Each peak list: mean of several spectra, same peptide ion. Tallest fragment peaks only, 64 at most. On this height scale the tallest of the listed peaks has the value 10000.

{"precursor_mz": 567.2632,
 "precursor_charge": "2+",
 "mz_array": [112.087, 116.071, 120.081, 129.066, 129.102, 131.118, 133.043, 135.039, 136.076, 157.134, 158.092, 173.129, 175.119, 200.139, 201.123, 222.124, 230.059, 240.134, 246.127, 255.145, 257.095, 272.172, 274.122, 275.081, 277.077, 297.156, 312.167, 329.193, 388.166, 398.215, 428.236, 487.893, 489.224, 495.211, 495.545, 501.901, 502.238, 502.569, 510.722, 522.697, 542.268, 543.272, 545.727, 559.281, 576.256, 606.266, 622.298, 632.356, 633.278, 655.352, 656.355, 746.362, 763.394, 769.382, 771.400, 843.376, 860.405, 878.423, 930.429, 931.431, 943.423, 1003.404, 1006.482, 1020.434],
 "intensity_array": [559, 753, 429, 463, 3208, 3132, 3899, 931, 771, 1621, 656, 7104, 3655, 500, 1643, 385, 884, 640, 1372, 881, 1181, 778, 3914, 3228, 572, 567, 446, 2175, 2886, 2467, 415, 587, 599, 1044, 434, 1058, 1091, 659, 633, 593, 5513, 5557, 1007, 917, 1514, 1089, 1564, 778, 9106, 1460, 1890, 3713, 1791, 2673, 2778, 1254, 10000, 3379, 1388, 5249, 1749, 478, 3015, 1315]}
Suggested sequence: LC(+57.02)NLGSC(+57.02)GPR
Certainty: 0.99
Mods: carbamidomethylation on C2 and carbamidomethylation on C7
Formula: C44H76N16O15S2
From protein: Keratin, type II cuticular Hb5 (KRT85, P78386)
Protein positions: 56-65
Taxon: Homo sapiens
Order not fixed by the main ion series: none
Fragment assignments:
m/z 112.087: imm(R-NH3)
m/z 133.043: imm(C(cam))
m/z 158.092: y1-NH3
m/z 175.119: y1
m/z 246.127: a2
m/z 255.145: y2-NH3
m/z 272.172: y2
m/z 274.122: b2
m/z 312.167: y3-NH3
m/z 329.193: y3
m/z 388.166: b3
m/z 489.224: y4
m/z 510.722: y9^2+
m/z 576.256: y5
m/z 633.278: y6
m/z 746.362: y7
m/z 843.376: y8-NH3
m/z 860.405: y8
m/z 1003.404: y9-NH3
m/z 1020.434: y9

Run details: Sample species: Homo sapiens. Precursors were fragmented using HCD.